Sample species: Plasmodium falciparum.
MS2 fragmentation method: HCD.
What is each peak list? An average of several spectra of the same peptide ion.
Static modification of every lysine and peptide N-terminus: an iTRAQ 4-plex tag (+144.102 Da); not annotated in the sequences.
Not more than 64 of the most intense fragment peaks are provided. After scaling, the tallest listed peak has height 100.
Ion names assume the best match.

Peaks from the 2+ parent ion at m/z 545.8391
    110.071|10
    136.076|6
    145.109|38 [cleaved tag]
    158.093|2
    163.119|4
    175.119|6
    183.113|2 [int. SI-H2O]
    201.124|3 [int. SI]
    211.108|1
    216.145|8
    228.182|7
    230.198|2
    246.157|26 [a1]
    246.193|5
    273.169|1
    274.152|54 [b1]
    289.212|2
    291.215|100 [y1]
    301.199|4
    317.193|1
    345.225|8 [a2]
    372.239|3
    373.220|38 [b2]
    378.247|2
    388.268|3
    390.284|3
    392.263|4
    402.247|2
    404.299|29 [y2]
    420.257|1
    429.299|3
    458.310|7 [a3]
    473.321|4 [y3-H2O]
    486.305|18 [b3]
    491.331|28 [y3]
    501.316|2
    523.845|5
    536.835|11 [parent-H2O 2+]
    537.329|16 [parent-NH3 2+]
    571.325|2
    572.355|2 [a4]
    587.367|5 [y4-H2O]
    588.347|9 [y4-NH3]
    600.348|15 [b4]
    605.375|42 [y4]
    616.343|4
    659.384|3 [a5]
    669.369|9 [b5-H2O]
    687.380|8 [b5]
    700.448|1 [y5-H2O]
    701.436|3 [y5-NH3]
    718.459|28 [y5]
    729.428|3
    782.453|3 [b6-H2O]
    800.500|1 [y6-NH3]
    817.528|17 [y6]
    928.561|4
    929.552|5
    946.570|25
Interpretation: EVLNSIK, secure, 99%
Modified residues: only the fixed ones | Molecular formula: C43[13C]6H87N11[15N]2O14 | Residues whose order the peaks leave open: none